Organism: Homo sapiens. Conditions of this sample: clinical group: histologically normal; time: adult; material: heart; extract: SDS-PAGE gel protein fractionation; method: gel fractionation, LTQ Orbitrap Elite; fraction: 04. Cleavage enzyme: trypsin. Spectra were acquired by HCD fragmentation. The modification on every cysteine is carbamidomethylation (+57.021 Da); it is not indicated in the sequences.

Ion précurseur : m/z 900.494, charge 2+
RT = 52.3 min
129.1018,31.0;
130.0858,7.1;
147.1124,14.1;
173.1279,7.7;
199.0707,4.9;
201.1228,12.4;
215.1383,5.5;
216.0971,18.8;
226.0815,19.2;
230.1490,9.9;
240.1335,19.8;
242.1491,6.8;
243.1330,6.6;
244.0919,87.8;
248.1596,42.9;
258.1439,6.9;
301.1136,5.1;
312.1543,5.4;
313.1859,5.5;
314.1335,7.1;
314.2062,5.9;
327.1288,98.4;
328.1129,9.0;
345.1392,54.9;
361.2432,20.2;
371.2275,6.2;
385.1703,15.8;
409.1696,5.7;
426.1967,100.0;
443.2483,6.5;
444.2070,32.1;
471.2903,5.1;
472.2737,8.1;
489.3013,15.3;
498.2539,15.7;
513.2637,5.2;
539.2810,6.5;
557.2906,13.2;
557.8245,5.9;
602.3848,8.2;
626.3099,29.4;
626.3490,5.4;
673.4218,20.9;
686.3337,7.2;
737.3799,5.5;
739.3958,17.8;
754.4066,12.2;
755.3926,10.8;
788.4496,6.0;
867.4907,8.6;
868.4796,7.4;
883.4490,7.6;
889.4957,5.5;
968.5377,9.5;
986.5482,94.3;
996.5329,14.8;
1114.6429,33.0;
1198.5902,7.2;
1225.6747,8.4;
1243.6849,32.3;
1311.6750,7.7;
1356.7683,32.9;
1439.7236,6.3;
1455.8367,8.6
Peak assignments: y1 +K at 147.11; y2 +T at 248.16; y3 +I at 361.24; y4 +Q at 489.30; y5 +L at 602.38; y6 +A at 673.42; y7 +D at 788.45; y8 +T at 889.50; y9 +P at 986.55; y10 +K at 1114.64; y10++ at 557.82; y11 +E at 1243.68; y12 +I at 1356.77; y13 +V at 1455.84; b2 +NE at 244.09; b3 +T at 345.14; b4 +V at 444.21; b5 +I at 557.29; b6 +E at 686.33; b11 at 1198.59; b12 +L at 1311.68; b13 +Q at 1439.72; y1-H2O at 129.10; y1-NH3 at 130.09; y2-H2O at 230.15; y4-H2O at 471.29; y4-NH3 at 472.27; y9-H2O at 968.54; y11-H2O at 1225.67; b2-H2O at 226.08; b3-H2O at 327.13; b3-NH3 at 328.11; b4-H2O at 426.20; b5-H2O at 539.28; b9-NH3++ at 498.25; a2 at 216.10; int TV-CO at 173.13; int TV at 201.12; int IT at 215.14; int EK-H2O at 240.13; int LQ at 242.15; int IE at 243.13; int EK at 258.14; int ALQ at 313.19; int PTD at 314.13; int TVI at 314.21; int IEK at 371.23; int PTDA at 385.17; int ETVI at 443.25; int PTDALQ at 626.31
Peptide call: NETVIEKPTDALQITK
Estimated confidence: high
Monoisotopic mass: 1798.9676 Da
Cleavages seen: 14 of 15
Organism: Homo sapiens
Stretches of unproven order: N1-E2